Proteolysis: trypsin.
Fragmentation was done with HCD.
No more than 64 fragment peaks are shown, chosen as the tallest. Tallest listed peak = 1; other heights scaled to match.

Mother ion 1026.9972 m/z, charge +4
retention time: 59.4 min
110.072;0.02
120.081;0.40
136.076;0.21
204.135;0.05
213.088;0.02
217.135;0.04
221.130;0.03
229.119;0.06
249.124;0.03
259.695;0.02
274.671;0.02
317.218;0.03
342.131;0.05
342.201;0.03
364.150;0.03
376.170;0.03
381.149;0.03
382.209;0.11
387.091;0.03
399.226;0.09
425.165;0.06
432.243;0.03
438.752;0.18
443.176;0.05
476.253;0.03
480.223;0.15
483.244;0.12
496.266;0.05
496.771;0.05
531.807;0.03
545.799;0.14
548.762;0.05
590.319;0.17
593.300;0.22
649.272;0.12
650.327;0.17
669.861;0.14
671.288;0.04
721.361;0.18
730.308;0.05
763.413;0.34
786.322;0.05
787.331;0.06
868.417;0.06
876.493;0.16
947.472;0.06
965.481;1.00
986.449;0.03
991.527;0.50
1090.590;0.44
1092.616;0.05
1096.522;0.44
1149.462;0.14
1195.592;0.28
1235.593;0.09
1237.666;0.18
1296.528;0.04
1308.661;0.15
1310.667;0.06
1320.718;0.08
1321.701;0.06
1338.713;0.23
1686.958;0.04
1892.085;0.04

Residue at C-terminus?
K, lysine.

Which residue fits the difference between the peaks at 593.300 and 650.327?
Between the peaks lies a gap of 57.027, matching glycine (G), for which the residue mass is 57.021.

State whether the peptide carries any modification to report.
None to report.

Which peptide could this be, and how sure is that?
HENVIGLLDVFTPDETLDDFTDFYLVMPFMGTDLGK
Confidence in the match: very strong, 99%
Alternative assignments: none in contention

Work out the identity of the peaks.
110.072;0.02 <imm. H>
120.081;0.40 <imm. F>
136.076;0.21 <imm. Y>
204.135;0.05 <y2+>
213.088;0.02 <internal-PD>
217.135;0.04 <unassigned>
221.130;0.03 <internal-FT-CO>
229.119;0.06 <internal-LD>
249.124;0.03 <internal-FT>
259.695;0.02 <unassigned>
274.671;0.02 <unassigned>
317.218;0.03 <y3+>
342.131;0.05 <internal-PDE>
342.201;0.03 <unassigned>
364.150;0.03 <internal-DFT>
376.170;0.03 <internal-MPF>
381.149;0.03 <b3+>
382.209;0.11 <b7++>
387.091;0.03 <unassigned>
399.226;0.09 <internal-GLLD>
425.165;0.06 <unassigned>
432.243;0.03 <y4+>
438.752;0.18 <b8++>
443.176;0.05 <internal-TPDE>
476.253;0.03 <unassigned>
480.223;0.15 <b4+>
483.244;0.12 <y9++>
496.266;0.05 <b9++>
496.771;0.05 <b9++ M+1>
531.807;0.03 <unassigned>
545.799;0.14 <b10++>
548.762;0.05 <y10++>
590.319;0.17 <y6+>
593.300;0.22 <b5+>
649.272;0.12 <internal-PFMGTD>
650.327;0.17 <b6+>
669.861;0.14 <b12++>
671.288;0.04 <internal-PDETLD>
721.361;0.18 <y7+>
730.308;0.05 <unassigned>
763.413;0.34 <b7+>
786.322;0.05 <unassigned>
787.331;0.06 <unassigned>
868.417;0.06 <y8+>
876.493;0.16 <b8+>
947.472;0.06 <b17++>
965.481;1.00 <y9+>
986.449;0.03 <unassigned>
991.527;0.50 <b9+>
1090.590;0.44 <b10+>
1092.616;0.05 <unassigned>
1096.522;0.44 <y10+>
1149.462;0.14 <unassigned>
1195.592;0.28 <y11+>
1235.593;0.09 <b22-NH3++>
1237.666;0.18 <b11+>
1296.528;0.04 <unassigned>
1308.661;0.15 <y12+>
1310.667;0.06 <unassigned>
1320.718;0.08 <b12-H2O+>
1321.701;0.06 <b12-NH3+>
1338.713;0.23 <b12+>
1686.958;0.04 <unassigned>
1892.085;0.04 <unassigned>

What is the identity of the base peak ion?
m/z 965.481 is assigned as y9+, that is, the last 9 residues (PFMGTDLGK), charge 1+.

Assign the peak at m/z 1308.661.
The peak at m/z 1308.661 comes from y12+, that is, the last 12 residues (LVMPFMGTDLGK), charge 1+.